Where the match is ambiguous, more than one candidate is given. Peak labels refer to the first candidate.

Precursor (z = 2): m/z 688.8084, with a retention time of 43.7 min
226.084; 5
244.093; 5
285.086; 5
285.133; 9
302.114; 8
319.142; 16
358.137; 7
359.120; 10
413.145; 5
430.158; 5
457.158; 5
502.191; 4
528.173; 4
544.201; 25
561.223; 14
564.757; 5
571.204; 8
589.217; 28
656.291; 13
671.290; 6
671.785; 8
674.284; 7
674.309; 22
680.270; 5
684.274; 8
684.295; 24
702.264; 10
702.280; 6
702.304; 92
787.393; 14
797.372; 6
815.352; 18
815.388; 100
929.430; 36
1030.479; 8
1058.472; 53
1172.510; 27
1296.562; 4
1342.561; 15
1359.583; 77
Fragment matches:
m/z 226.084: int NE-H2O
m/z 244.093: int NE
m/z 285.133: b2
m/z 302.114: y2-NH3
m/z 319.142: y2
m/z 358.137: int NEN
m/z 502.191: b5
m/z 561.223: a6
m/z 571.204: b6-H2O
m/z 589.217: b6
m/z 674.309: a7
m/z 684.295: b7-H2O
m/z 702.304: b7
m/z 787.393: a8
m/z 797.372: b8-H2O
m/z 815.388: b8
m/z 929.430: b9
m/z 1030.479: a10
m/z 1058.472: b10
m/z 1172.510: b11
Best match: HFCGGSLINENW, almost certain, 99%
Molecular formula: C61H85N17O18S | Theoretical neutral mass: 1375.5979 Da | Matched intensity: 67% | Backbone bonds with an ion: 8 of 11 | Protein match: Chymotrypsinogen A (P00766) | Location: 40-51 | Organism: Bos taurus | Measured neutral mass: 1375.602 Da | Order not shown by the fragments: H1-F2, C3-G5

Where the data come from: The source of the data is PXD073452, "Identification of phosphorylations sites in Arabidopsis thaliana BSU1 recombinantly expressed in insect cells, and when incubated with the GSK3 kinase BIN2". The sample was taken from Arabidopsis thaliana. The peptides come from proteins digested with chymotrypsin.